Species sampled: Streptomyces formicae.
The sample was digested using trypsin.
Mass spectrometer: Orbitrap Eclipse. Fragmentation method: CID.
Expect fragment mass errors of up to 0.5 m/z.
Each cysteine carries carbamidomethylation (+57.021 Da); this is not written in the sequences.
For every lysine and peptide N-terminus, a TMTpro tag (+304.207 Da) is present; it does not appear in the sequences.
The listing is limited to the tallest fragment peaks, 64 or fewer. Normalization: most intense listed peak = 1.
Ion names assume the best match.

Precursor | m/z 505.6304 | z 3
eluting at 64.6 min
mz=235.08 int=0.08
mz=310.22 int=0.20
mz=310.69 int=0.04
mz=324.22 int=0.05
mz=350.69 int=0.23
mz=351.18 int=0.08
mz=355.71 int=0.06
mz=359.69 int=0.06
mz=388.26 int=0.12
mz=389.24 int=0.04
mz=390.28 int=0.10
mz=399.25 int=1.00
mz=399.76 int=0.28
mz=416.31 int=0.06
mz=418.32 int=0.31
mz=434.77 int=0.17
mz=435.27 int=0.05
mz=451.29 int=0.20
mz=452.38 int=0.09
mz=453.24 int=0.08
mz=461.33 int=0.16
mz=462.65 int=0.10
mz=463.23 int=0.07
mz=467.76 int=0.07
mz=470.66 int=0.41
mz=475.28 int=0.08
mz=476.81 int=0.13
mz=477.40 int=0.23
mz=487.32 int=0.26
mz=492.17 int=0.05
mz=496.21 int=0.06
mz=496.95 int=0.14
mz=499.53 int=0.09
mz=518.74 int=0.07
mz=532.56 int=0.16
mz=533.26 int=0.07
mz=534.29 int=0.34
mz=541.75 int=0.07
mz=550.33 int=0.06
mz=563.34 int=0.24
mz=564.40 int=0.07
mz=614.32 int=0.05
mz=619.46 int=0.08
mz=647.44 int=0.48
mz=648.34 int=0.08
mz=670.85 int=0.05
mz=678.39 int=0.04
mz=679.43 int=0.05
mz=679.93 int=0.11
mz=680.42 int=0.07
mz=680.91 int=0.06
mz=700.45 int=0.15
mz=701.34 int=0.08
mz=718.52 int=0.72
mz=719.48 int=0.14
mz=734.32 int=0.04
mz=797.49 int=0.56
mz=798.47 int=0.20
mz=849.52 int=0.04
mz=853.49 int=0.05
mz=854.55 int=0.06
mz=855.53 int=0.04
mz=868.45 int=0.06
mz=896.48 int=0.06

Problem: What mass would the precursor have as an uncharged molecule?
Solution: From (m/z − 1.00728) × 3 we get 1513.869 Da.

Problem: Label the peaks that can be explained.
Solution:
ion	m/z
y(3) +QLR	416.31
y(4) +F	563.34
y(5) +H	700.45
y(5)^2+	350.69
y(6) +P	797.49
y(7) +A	868.45
y(7)^2+	434.77
b(3) +TAG	534.29
b(4) +I	647.44
b(5) +A	718.52
b(7)^2+ +PH	476.81
b(8)^2+ +F	550.33
b(9)^2+ +Q	614.32
b(10)^2+ +L	670.85
a(4)	619.46
y(4) M+1	564.40
b(4) M+1	648.34
y(5) M+1	701.34
b(5) M+1	719.48
y(6) M+1	798.47

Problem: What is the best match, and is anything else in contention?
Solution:
  TAGIAPHFQLR (near certain)

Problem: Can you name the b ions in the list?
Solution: b3, b4, b5, b7, b8, b9 and b10.

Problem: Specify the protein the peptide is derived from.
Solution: Phenylacetate-coenzyme A ligase (KY5_7674c, A0A291QMB5), residues 351 to 361.